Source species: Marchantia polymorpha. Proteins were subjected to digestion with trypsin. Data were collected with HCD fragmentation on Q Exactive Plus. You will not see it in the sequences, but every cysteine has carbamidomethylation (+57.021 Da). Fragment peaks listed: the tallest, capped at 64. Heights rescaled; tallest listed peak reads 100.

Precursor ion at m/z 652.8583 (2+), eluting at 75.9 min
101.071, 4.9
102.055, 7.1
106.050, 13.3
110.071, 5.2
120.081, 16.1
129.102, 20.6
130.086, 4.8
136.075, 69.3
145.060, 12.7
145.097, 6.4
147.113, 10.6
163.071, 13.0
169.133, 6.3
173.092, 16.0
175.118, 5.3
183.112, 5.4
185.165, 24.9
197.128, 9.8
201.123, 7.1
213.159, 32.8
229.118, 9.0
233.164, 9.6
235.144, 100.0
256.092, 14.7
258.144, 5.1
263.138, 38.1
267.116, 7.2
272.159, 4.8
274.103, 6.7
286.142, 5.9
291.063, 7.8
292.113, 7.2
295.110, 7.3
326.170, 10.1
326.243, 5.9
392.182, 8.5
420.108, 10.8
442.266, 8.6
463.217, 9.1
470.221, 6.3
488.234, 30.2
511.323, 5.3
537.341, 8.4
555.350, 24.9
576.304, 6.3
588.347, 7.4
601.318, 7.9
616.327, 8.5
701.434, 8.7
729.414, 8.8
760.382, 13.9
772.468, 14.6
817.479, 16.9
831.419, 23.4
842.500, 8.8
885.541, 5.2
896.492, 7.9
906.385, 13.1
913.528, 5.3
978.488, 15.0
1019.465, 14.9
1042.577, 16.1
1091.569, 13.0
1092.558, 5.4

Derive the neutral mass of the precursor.
Evaluating 2 × (m/z − 1.00728) gives 1303.702 Da.

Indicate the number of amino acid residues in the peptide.
12 residues in total.

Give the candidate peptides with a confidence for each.
* YVEALKIPVEGS (very strong)

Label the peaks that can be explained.
102.055 imm. E | 106.050 y1 | 136.075 imm. Y | 145.060 y2-H2O | 163.071 y2 | 169.133 int PV-CO | 197.128 int PV | 201.123 int VE-CO | 229.118 int VE | 235.144 a2 | 263.138 b2 | 274.103 y3-H2O | 286.142 int VEG | 292.113 y3 | 326.170 int PVE | 392.182 b3 | 442.266 int EALK | 463.217 b4 | 470.221 y5-H2O | 488.234 y5 | 576.304 b5 | 601.318 y6 | 729.414 y7 | 817.479 b7 | 842.500 y8 | 913.528 y9 | 1042.577 y10

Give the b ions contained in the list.
b2, b3, b4, b5 and b7.